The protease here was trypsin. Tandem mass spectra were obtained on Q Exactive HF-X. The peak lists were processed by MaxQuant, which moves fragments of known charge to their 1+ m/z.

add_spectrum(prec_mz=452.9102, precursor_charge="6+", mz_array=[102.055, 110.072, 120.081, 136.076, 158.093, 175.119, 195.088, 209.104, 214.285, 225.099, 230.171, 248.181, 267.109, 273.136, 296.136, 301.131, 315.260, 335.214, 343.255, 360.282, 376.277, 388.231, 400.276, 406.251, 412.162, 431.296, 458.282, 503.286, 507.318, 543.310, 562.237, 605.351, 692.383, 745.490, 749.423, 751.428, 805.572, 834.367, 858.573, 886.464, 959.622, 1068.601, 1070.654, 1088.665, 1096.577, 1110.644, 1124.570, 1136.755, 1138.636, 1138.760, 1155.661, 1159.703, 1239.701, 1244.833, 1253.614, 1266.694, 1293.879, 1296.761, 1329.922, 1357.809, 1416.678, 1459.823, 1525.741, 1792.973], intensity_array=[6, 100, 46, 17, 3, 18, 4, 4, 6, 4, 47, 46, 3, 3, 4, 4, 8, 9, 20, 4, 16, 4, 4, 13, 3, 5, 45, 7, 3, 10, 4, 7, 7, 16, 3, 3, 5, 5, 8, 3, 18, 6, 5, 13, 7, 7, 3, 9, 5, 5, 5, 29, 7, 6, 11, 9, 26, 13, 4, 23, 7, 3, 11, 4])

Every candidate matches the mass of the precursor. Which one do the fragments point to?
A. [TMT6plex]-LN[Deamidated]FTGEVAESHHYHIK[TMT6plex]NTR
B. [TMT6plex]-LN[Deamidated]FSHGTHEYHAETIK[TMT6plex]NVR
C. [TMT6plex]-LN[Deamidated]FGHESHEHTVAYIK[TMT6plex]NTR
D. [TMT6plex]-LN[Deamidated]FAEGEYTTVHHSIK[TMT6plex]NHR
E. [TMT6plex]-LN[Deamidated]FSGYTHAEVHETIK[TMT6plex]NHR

Selected: B, [TMT6plex]-LN[Deamidated]FSHGTHEYHAETIK[TMT6plex]NVR. b and y ions with a match: 4 for A, 17 for B, 4 for C, 4 for D and 5 for E.

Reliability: confident, 99%
Fragment ions: 102.06: imm E, 110.07: imm H, 120.08: imm F, 136.08: imm Y, 158.09: y1-NH3, 175.12: y1, 195.09: internal HG, 209.10: internal HA, 225.10: internal SH, 230.17: tag ion, 267.11: internal HE, 273.14: internal YH-CO, 296.14: internal HGT, 301.13: internal YH, 315.26: a1, 343.26: b1, 388.23: y3, 458.28: b2, 605.35: b3, 692.38: b4, 745.49: y4, 858.57: y5, 886.46: b6, 959.62: y6, 1070.65: y7-H2O, 1088.67: y7, 1096.58: a8, 1124.57: b8, 1159.70: y8, 1253.61: b9, 1296.76: y9, 1416.68: b10, 1459.82: y10